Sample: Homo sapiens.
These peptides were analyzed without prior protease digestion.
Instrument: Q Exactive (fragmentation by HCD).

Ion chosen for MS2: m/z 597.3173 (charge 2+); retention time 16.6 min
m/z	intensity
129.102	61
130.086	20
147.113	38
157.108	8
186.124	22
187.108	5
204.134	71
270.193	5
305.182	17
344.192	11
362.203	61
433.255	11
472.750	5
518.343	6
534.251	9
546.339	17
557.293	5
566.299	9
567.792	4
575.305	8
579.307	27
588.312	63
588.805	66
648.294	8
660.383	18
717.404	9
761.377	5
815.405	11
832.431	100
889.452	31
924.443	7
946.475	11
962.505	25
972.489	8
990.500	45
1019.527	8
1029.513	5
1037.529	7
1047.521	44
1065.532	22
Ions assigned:
y_1 147.113
y_2 204.134
y_3 305.182
y_4 362.203
y_6 534.251
y_7 648.294
y_8 761.377
y_9 924.443
y_10 1037.529
b_2 270.193
b_3 433.255
b_4 546.339
b_5 660.383
b_6 717.404
b_7 832.431
b_8 889.452
b_9 990.500
b_10 1047.521
y_1-H2O 129.102
y_1-NH3 130.086
y_2-H2O 186.124
y_2-NH3 187.108
y_4-H2O 344.192
b_7-NH3 815.405
b_9-H2O 972.489
b_10-H2O 1029.513
a_4 518.343
a_9 962.505
a_10 1019.527
p-H2O 2+ 588.312
p-NH3 2+ 588.805
Proposed peptides:
1. RLYLNGDGTGK	99%
Formula: C51H84N16O17
Calculated mass: 1192.6200 Da
Precursor error: +0.0 ppm
Bonds covered: 10 of 10
Organism: Homo sapiens
Order not fixed by the main ion series: none